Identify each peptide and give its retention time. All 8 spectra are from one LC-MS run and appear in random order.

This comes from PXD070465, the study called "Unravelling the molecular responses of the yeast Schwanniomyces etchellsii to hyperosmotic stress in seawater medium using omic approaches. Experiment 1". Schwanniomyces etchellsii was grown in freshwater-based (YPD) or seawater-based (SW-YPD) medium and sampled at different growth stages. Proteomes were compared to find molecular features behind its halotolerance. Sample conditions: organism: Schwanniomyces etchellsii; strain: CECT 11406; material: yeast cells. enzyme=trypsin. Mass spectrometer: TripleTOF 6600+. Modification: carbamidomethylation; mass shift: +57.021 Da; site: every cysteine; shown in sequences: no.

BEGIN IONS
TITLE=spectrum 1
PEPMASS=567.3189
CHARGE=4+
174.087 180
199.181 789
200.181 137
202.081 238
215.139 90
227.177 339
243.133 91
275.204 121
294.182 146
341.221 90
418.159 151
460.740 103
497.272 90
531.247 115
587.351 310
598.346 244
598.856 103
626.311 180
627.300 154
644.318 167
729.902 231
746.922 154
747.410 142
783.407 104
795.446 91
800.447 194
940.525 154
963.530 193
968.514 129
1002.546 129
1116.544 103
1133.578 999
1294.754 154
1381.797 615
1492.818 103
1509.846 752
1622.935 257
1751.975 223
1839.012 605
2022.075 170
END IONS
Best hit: LINSSEIQSVVRPAGQPSQKK
Match probability: 99%
Runners-up: nothing close
Annotated peaks:
mz,ion
275.20,y2
587.35,y5
294.18,y5^2
940.53,y9
598.35,y11^2
1294.75,y12
1381.80,y13
1509.85,y14
1622.94,y15
1751.98,y16
1839.01,y17
963.53,y18^2
227.18,b2
341.22,b3
644.32,b6
1492.82,y14-17
746.92,y14-17^2
2022.08,y19-18
497.27,b5-18
626.31,b6-18
627.30,b6-17
199.18,a2
174.09,internal NS-28
202.08,internal NS
215.14,internal EI-28
243.13,internal EI
418.16,internal NSSE
Recorded at 16.7 min

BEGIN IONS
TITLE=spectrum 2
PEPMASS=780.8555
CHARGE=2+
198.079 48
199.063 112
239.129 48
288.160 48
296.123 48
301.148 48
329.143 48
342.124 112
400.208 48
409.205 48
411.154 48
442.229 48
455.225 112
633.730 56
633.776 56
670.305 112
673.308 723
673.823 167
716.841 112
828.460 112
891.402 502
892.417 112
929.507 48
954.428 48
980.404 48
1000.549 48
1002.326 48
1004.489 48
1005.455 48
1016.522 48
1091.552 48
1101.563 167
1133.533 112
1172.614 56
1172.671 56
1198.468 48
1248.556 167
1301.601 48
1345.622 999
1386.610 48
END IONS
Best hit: TNPDELTDEEIER
Match probability: 99%
Runners-up: nothing close
Annotated peaks:
mz,ion
891.40,y7
1004.49,y8
1133.53,y9
1248.56,y10
1345.62,y11
673.31,y11^2
670.31,b6
1386.61,b12
296.12,b3-17
411.15,b4-17
Recorded at 15.4 min

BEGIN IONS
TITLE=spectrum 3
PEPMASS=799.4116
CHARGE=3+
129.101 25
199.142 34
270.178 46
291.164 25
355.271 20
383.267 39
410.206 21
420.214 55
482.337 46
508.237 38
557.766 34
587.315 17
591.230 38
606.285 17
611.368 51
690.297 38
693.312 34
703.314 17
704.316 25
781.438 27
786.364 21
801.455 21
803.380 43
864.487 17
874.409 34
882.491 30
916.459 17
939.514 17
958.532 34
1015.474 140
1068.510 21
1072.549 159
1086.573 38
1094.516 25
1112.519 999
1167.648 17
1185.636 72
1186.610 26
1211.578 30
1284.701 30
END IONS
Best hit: VVAIVESTTGDIVPPNTPADEGSK
Match probability: 99%
Runners-up: nothing close
Annotated peaks:
mz,ion
291.16,y3
420.21,y4
606.29,y6
703.31,y7
1015.47,y10
508.24,y10^2
1112.52,y11
1211.58,y12
199.14,b2
270.18,b3
383.27,b4
482.34,b5
611.37,b6
1072.55,b11
1185.64,b12
1284.70,b13
129.10,y1-18
786.36,y8-18
1094.52,y11-18
781.44,b8-18
882.49,b9-18
939.51,b10-18
1167.65,b12-18
355.27,a4
Recorded at 22.6 min

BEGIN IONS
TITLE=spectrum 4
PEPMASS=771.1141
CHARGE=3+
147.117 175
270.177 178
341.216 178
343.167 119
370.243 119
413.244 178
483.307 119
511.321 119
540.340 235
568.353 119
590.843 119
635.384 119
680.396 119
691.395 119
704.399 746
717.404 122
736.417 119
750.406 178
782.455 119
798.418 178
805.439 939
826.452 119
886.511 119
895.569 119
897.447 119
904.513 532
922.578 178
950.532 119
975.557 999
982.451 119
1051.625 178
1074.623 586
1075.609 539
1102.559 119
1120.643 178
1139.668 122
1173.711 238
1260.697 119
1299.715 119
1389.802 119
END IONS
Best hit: GVIAGLGAGLLESVVAVTPFEAIK
Match probability: 99%
Runners-up: nothing close
Annotated peaks:
mz,ion
704.40,y6
805.44,y7
904.51,y8
975.56,y9
1074.62,y10
1173.71,y11
1260.70,y12
270.18,b3
341.22,b4
511.32,b6
568.35,b7
922.58,b11
1051.63,b12
886.51,y8-18
1120.64,b13-18
1389.80,b16-18
Recorded at 46.9 min

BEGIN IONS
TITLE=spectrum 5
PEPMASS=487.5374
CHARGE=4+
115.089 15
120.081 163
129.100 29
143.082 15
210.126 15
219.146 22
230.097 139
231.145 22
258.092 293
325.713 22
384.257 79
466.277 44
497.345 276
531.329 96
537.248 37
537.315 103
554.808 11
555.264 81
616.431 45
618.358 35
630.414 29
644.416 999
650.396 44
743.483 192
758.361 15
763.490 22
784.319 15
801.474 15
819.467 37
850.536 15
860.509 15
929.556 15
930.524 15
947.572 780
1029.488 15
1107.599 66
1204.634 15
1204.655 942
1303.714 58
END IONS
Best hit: KALAIFVPCPSLIAYRK
Match probability: 99%
Runners-up: nothing close
Annotated peaks:
mz,ion
466.28,y3
537.32,y4
650.40,y5
763.49,y6
947.57,y8
1107.60,y9
1204.66,y10
1303.71,y11
384.26,b4
497.35,b5
644.42,b6
743.48,b7
929.56,y8-18
930.52,y8-17
230.10,internal PC-28
258.09,internal PC
555.26,internal PCPSL
120.08,Imm-F
Recorded at 25.8 min

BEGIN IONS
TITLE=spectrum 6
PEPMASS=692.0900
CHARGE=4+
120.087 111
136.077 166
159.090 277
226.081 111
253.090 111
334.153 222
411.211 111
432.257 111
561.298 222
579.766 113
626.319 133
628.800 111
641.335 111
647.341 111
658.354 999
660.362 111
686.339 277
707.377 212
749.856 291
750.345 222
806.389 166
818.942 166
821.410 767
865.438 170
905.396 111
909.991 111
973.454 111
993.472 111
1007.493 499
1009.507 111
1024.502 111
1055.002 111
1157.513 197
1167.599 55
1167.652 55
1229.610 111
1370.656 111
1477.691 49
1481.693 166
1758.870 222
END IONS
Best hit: DHNKVIGYDDVNQLFWYPEGISR
Match probability: 99%
Runners-up: nothing close
Annotated peaks:
mz,ion
432.26,y4
561.30,y5
658.35,y6
821.41,y7
411.21,y7^2
1007.49,y8
253.09,b2
707.38,b6
1157.51,b10
628.80,b11^2
1370.66,b12
749.86,b13^2
806.39,b14^2
1758.87,b15
641.34,y6-17
1024.50,b9-18
1481.69,b13-17
334.15,internal FW
136.08,Imm-Y
159.09,Imm-W
Recorded at 31.1 min

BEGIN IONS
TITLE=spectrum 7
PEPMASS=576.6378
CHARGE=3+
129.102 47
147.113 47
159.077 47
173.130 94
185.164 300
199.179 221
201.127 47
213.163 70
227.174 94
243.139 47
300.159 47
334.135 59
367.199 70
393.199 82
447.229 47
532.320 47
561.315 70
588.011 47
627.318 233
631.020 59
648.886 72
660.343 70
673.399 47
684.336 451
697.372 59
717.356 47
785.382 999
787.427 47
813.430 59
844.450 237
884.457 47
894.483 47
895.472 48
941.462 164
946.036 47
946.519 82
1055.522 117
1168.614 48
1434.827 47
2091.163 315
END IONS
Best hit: LLFDALNGVTGPYGYK
Match probability: 99%
Runners-up: nothing close
Annotated peaks:
mz,ion
147.11,y1
367.20,y3
627.32,y5
684.34,y6
785.38,y7
393.20,y7^2
884.46,y8
941.46,y9
1055.52,y10
1168.61,y11
227.17,b2
673.40,b6
787.43,b7
844.45,b8
129.10,y1-18
199.18,a2
159.08,internal TG
447.23,internal LFDA
Recorded at 32.7 min

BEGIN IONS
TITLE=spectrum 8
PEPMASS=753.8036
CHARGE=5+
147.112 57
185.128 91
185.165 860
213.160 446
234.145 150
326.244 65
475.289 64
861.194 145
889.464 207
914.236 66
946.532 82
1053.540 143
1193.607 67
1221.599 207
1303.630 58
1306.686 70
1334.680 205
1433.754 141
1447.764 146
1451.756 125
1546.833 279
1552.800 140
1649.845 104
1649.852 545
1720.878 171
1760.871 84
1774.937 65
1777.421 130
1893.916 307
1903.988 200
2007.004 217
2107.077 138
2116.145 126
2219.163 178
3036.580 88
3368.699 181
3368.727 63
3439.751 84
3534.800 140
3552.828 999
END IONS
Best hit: LVLAACTWQRPHLIVLDEPTNYLDRDSLGALSK
Match probability: 99%
Runners-up: nothing close
Annotated peaks:
mz,ion
147.11,y1
234.15,y2
475.29,y5
946.53,y9
1451.76,y13
1552.80,y14
1649.85,y15
1893.92,y17
2007.00,y18
1053.54,y19^2
2219.16,y20
3036.58,y26
3368.70,y29
3439.75,y30
3552.83,y31
213.16,b2
326.24,b3
1433.75,b12
1546.83,b13
2116.15,b18
1760.87,y16-18
3534.80,y31-18
185.17,a2
185.13,internal LA
Recorded at 31.1 min